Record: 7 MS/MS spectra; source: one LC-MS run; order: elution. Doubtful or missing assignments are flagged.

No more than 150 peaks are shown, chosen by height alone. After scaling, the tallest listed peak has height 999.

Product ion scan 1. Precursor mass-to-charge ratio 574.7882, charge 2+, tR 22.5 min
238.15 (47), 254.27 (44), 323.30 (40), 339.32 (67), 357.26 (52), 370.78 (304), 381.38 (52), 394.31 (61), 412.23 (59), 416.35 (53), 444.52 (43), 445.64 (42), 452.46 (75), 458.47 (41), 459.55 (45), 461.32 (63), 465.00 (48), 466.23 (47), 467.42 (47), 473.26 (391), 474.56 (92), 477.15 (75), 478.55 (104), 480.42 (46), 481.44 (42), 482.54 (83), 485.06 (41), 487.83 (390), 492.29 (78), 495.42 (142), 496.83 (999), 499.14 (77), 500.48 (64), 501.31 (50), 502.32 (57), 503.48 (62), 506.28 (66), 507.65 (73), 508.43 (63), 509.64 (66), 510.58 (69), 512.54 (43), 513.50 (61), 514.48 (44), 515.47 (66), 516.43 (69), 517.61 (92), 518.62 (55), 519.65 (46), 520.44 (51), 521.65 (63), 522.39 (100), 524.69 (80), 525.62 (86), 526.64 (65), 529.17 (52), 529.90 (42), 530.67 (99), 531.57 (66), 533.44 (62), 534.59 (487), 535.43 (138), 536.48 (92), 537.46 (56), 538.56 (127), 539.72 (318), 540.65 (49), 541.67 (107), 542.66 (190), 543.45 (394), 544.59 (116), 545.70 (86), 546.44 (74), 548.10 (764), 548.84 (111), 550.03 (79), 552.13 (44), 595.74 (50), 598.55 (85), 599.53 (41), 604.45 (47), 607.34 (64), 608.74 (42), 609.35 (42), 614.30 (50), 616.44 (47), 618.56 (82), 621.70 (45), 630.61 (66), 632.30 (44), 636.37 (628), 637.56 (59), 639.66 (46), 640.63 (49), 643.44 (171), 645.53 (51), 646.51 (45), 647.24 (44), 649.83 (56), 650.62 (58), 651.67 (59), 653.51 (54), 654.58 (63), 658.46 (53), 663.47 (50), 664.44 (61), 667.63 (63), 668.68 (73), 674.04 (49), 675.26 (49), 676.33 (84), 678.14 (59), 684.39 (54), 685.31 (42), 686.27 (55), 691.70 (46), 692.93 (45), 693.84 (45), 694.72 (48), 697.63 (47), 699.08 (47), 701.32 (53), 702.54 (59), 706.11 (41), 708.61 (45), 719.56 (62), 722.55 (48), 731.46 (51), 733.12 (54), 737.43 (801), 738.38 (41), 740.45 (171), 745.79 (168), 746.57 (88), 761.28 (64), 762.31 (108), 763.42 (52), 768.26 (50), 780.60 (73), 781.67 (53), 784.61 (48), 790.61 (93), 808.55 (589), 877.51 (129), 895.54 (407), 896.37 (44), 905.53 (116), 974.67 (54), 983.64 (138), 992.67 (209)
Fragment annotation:
- 416.35: y4
- 473.26: y5 +G
- 636.37: y6 +Y
- 737.43: y7 +T
- 808.55: y8 +A
- 895.54: y9 +S
- 992.67: y10 +P
- 496.83: y10++
- 412.23: b4
- 676.33: b6 +TY
- 877.51: b9 +GSG
- 323.30: b3-H2O
- 394.31: b4-H2O
- 495.42: b5-H2O
- 487.83: b10++ or y10-H2O++
- 637.56: y6 13C
- 738.38: y7 13C
- 896.37: y9 13C
Sequence: (+27.99)-KPSATYGSGPR
Conf.: 0.65
Other candidates: K(+27.99)PSATYGSGPR (confidence 0.25)
Protein match: Brain-enriched guanylate kinase-associated protein (Begain, Q68EF6) | Observed mass: 1147.562 Da

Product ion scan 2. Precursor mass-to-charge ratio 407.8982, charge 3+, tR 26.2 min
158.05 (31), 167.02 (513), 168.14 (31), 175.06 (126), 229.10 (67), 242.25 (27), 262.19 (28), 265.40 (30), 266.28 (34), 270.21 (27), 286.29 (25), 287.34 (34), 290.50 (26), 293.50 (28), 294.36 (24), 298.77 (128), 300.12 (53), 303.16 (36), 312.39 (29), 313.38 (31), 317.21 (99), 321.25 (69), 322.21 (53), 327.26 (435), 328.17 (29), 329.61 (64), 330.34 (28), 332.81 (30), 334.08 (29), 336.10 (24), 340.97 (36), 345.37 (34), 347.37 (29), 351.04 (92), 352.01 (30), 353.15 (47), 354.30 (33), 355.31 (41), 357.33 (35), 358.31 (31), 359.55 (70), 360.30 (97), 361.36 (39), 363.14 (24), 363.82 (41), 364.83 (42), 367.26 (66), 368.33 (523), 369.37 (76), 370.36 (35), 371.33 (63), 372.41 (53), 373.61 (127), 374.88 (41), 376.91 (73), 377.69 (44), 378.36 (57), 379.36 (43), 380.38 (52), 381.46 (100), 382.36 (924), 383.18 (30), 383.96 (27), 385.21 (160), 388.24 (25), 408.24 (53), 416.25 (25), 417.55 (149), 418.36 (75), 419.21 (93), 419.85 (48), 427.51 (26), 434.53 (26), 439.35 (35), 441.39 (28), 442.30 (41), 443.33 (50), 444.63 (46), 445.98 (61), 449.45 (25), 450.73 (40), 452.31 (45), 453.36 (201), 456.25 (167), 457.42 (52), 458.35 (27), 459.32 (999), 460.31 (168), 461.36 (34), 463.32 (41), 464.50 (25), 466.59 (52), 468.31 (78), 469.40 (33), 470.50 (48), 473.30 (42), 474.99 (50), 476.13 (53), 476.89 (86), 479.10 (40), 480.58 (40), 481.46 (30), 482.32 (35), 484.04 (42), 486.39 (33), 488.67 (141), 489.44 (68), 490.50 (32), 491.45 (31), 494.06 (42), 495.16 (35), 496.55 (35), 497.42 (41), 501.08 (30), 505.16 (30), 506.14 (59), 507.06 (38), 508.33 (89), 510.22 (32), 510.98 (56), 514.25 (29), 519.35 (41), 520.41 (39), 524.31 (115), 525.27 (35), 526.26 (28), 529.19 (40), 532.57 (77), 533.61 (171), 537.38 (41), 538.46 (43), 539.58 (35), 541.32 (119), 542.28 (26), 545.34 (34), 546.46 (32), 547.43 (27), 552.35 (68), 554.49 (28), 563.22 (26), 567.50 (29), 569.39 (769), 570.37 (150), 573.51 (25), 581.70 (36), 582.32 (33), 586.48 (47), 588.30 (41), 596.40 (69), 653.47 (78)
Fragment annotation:
- 175.06: y1 +R
- 317.21: y3 +AA
- 388.24: y4 +A
- 459.32: y5 +A
- 327.26: y6++ +H(+57.02)
- 419.21: y8++ +AL
- 476.89: y9++ +D
- 533.61: y10++ +L
- 270.21: b2 +RL
- 385.21: b3 +D
- 456.25: b4 +A
- 569.39: b5 +L
- 382.36: b6++ +H(+57.02)
- 453.36: b8++ +AA
- 488.67: b9++ +A
- 524.31: b10++ or y10-H2O++
- 457.42: b4 13C
- 460.31: y5 13C
- 570.37: b5 13C
Sequence: RLDALH(+57.02)AAAAR
Conf.: 0.90
Calculated monoisotopic mass: 1220.6738 Da | Bond coverage: 10 of 10 | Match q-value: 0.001 | Observed mass: 1220.673 Da

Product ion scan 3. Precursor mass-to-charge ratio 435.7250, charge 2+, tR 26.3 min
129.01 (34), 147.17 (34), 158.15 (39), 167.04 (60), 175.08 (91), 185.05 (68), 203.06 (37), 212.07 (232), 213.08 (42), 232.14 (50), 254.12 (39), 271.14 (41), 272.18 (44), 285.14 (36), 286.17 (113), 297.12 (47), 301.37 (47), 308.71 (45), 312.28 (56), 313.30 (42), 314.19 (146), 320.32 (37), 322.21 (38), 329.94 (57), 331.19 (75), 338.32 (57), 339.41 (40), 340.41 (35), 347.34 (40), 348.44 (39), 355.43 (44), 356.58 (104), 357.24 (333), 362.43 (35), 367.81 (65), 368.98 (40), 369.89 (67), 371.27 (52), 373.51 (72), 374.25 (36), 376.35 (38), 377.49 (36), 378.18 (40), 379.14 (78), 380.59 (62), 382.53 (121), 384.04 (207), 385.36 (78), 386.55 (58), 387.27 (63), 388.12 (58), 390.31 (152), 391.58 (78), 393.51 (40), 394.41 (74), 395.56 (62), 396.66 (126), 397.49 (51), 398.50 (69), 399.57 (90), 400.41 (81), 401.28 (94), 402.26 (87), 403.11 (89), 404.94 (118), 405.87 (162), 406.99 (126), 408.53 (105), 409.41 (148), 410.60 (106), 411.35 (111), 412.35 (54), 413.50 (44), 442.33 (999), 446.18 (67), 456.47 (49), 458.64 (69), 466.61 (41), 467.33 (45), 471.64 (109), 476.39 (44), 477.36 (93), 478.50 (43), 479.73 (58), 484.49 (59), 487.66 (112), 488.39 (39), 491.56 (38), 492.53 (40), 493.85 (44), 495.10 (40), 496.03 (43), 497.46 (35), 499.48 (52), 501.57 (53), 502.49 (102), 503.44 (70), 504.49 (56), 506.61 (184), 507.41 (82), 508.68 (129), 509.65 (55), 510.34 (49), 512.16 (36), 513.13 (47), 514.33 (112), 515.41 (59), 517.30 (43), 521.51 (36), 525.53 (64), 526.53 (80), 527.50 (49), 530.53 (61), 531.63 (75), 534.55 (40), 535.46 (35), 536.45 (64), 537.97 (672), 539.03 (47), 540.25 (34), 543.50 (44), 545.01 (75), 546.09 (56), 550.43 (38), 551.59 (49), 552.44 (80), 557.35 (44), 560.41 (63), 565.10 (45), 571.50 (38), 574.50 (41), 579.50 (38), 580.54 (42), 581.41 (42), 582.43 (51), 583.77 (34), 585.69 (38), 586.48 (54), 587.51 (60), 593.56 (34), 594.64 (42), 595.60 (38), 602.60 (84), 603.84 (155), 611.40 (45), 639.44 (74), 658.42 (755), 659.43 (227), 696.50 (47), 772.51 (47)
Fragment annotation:
- 175.08: y1 +R
- 232.14: y2 +G
- 442.33: y4 +PL
- 557.35: y5 +D
- 185.05: b1 +(+27.99)-R
- 314.19: b2 +E
- 297.12: b2-NH3
- 286.17: a2
- 401.28: a3
Sequence: (+27.99)-REDPLGR
Conf.: 0.75
Other candidates: anything else (confidence 0.25)
Observed mass: 869.435 Da

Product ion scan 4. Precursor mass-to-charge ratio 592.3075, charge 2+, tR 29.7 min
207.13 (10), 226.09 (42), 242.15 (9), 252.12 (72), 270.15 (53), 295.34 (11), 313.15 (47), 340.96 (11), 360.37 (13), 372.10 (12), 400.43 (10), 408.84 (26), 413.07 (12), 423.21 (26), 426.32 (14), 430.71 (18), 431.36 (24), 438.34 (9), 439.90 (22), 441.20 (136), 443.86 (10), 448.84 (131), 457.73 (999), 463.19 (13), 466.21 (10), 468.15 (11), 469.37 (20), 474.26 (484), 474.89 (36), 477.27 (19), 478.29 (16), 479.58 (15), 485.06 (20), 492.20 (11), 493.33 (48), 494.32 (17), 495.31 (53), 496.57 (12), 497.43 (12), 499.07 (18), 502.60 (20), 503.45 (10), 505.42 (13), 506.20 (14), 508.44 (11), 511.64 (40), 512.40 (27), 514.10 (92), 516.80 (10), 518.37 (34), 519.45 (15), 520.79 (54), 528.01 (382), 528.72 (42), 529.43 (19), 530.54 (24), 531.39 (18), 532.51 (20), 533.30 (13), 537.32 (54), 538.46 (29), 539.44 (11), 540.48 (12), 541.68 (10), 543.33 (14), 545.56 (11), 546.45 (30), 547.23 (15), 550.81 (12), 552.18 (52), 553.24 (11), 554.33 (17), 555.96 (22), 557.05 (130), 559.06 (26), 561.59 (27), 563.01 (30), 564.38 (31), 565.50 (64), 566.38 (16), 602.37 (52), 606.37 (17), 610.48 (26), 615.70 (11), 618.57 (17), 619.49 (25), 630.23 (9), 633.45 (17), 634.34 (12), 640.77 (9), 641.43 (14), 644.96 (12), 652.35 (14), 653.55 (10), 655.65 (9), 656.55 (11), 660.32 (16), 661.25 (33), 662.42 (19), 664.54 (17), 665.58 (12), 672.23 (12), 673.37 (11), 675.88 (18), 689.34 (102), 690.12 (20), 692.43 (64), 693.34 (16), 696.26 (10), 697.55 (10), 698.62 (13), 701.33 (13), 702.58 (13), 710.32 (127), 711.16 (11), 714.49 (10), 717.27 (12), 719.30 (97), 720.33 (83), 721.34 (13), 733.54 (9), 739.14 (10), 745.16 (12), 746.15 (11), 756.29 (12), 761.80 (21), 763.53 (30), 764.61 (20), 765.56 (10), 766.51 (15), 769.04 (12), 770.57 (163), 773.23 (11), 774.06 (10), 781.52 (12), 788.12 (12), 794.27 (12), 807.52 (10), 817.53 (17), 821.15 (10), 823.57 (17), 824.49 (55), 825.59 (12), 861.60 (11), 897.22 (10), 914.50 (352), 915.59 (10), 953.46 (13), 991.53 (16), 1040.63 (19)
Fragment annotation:
- 474.26: y4
- 602.37: y5 +Q
- 689.34: y6 +S
- 914.50: y8 +PQ
- 457.73: y8++
- 270.15: b2 +(+27.99)-LQ
- 495.31: b4 +PQ
- 710.32: b6 +SQ
- 448.84: y8-H2O++
- 252.12: b2-H2O
- 564.38: b5-H2O
- 692.43: b6-H2O
- 711.16: b6 13C
- 915.59: y8 13C
Sequence: (+27.99)-LQPQSQPTTR
Conf.: 0.75
Other candidates: anything else (confidence 0.25)
Observed mass: 1182.600 Da

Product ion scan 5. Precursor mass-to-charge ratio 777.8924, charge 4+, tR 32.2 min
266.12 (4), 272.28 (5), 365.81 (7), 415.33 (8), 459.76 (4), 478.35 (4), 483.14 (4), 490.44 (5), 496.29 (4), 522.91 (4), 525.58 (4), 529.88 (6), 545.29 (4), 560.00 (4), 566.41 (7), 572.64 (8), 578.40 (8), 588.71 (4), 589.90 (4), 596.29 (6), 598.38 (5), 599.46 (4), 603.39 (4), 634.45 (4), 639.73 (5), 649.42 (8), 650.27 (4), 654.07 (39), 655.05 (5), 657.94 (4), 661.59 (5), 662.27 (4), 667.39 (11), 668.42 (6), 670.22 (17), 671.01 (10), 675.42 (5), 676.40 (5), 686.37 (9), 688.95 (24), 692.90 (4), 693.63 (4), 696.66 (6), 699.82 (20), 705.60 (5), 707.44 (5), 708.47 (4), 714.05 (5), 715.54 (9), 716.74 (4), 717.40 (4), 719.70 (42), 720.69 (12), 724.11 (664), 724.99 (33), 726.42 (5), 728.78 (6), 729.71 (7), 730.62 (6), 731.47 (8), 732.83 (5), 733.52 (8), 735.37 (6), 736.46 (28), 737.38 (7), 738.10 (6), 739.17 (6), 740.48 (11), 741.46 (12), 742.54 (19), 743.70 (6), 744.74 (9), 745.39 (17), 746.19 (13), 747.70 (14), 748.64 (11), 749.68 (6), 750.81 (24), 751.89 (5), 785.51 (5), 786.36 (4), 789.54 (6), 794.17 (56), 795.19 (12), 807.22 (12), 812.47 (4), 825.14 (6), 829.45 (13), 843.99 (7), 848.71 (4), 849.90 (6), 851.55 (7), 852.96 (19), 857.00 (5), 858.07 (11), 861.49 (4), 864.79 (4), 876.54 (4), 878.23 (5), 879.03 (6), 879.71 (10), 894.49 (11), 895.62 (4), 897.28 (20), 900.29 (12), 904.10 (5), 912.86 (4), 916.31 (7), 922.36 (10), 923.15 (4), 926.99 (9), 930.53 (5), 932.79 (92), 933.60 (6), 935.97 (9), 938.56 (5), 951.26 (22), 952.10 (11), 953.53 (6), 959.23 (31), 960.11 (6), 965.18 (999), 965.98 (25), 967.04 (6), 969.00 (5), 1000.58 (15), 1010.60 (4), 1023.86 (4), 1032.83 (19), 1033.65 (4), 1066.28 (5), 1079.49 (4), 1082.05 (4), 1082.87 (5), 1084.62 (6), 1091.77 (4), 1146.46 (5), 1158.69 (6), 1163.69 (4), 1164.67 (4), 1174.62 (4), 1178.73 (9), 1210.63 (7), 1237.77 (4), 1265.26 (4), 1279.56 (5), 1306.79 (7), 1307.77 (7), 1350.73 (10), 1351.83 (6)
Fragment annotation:
- 794.17: y16++
- 951.26: y19++ +GEQ
- 932.79: y28+++
- 965.18: y29+++ +P
Sequence: SQPPAAHAGQVYGEQPPKKLESASASASEGK picked at isotope +1
Conf.: 0.98
Calculated monoisotopic mass: 3106.5320 Da | Bond coverage: 4 of 30 | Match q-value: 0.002 | Protein match: Caskin-1 (Caskin1, Q6P9K8) | Observed mass: 3107.540 Da (M+1 peak)

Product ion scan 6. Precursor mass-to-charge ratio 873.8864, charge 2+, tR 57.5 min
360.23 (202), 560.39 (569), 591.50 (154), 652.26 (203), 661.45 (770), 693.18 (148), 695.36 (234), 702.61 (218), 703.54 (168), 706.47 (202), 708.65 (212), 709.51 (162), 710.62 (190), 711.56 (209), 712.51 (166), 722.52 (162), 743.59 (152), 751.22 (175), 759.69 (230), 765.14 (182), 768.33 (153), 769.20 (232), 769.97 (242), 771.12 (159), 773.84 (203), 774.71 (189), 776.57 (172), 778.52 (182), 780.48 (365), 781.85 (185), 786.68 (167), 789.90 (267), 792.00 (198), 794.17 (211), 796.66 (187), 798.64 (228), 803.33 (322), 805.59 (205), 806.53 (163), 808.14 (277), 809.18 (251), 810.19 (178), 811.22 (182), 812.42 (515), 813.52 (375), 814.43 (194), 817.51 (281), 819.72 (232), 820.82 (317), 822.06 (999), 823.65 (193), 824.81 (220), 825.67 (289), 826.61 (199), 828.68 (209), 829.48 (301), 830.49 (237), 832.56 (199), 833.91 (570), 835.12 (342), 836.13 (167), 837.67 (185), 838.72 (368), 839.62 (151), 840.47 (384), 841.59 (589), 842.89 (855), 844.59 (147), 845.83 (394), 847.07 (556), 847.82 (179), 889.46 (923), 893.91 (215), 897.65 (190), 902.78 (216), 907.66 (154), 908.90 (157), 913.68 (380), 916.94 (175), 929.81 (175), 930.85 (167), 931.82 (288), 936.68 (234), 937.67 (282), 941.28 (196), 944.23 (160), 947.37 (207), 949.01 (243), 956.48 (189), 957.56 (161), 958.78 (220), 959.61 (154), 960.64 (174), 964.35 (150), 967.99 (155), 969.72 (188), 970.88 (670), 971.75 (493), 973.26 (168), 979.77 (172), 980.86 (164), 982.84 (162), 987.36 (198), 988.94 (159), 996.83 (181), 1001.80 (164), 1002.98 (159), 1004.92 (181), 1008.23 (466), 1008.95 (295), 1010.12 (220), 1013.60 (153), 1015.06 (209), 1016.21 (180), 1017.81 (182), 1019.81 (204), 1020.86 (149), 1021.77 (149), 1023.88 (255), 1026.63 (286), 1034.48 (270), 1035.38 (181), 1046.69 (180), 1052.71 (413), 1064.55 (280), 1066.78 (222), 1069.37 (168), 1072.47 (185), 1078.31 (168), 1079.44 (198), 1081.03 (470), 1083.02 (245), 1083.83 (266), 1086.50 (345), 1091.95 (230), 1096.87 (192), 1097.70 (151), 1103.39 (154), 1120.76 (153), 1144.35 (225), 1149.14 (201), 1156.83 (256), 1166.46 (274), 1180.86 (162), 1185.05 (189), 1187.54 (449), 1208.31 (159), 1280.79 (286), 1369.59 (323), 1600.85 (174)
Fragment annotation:
- 360.23: y3 +NVK
- 560.39: y5 +SL
- 661.45: y6 +T
- 889.46: y8 +DL
- 1052.71: y9 +Y
- 1280.79: y11 +NN
- 695.36: b5
- 1086.50: b8 +YDL
- 1187.54: b9 +T
- 1369.59: b11-H2O
Sequence: (+27.99)-DYC(+57.02)NNYDLTSLNVK
Conf.: 0.75
Other candidates: anything else (confidence 0.25)
Observed mass: 1745.758 Da

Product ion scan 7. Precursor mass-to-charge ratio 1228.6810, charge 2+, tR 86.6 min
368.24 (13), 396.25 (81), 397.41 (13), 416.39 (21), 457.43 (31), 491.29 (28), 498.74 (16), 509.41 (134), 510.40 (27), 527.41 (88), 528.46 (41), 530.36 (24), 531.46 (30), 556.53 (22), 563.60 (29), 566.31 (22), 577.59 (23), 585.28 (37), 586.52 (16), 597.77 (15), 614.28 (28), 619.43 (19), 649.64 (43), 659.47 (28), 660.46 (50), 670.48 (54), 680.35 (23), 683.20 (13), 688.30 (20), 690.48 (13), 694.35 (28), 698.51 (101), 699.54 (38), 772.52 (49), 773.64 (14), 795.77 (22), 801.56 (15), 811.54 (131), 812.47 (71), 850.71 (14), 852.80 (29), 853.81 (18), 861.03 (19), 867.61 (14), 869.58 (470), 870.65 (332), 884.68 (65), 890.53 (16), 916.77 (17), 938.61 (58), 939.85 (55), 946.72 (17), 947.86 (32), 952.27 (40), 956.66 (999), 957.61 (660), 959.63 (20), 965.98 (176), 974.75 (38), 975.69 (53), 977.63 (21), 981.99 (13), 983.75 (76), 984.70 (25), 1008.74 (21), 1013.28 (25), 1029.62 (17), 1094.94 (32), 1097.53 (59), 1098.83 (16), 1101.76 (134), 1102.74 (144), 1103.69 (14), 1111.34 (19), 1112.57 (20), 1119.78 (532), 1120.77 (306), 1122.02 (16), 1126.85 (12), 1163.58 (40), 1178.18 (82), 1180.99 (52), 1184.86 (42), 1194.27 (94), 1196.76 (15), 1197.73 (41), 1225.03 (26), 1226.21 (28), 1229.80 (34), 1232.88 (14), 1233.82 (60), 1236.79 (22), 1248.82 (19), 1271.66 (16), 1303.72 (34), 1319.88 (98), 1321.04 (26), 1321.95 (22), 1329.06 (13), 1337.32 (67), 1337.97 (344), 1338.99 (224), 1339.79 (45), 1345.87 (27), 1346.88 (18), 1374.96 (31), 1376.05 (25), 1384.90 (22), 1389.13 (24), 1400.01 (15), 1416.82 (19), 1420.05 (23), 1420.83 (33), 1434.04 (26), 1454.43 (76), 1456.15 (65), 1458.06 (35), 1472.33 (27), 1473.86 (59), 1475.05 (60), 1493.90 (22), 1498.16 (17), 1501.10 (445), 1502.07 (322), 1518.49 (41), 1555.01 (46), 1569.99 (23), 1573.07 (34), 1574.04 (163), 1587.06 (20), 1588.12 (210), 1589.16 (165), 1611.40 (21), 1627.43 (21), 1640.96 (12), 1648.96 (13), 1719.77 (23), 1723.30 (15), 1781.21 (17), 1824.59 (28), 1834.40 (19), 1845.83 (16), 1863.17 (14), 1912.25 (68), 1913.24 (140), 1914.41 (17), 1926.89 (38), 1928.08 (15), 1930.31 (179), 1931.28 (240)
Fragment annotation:
- 416.39: y3 +IQR
- 530.36: y4 +N
- 659.47: y5 +E
- 772.52: y6 +I
- 869.58: y7 +P
- 956.66: y8 +S
- 1119.78: y9 +Y
- 1345.87: y11 +LL
- 1573.07: y13 +VQ
- 1930.31: y16 +PLF
- 965.98: y16++
- 527.41: b5
- 884.68: b8 +PLF
- 983.75: b9 +V
- 1337.97: b12 +QLL
- 1501.10: b13 +Y
- 1588.12: b14 +S
- 938.61: y8-H2O
- 1101.76: y9-H2O
- 1102.74: y9-NH3
- 1555.01: y13-H2O
- 1912.25: y16-H2O
- 1913.24: y16-NH3
- 396.25: b4-H2O
- 509.41: b5-H2O
- 1319.88: b12-H2O
- 1569.99: b14-H2O
- 528.46: b5 13C
- 773.64: y6 13C
- 870.65: y7 13C
- 957.61: y8 13C
- 984.70: b9 13C
- 1103.69: y9-NH3 13C
- 1120.77: y9 13C
- 1338.99: b12 13C
- 1346.88: y11 13C
- 1502.07: b13 13C
- 1589.16: b14 13C
- 1914.41: y16-NH3 13C
- 1931.28: y16 13C
Sequence: (+27.99)-GLNTIPLFVQLLYSPIENIQR
Conf.: 0.90
Calculated monoisotopic mass: 2455.3475 Da | Bond coverage: 11 of 20 | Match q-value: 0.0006 | Observed mass: 2455.347 Da

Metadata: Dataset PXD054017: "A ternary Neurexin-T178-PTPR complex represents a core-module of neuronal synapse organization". Species listed for the study: Mus musculus and Rattus norvegicus. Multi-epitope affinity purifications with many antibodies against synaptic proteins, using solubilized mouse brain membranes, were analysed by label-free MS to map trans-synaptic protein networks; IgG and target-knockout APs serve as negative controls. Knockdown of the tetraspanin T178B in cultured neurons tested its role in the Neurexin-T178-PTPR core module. Recorded for this sample: material: brain membrane fraction; treatment: affinity purification with anti-RTN4R; method: Orbitrap Elite, CID top10. Proteins were cut into peptides with trypsin. Expect fragment mass errors of up to 0.5 m/z.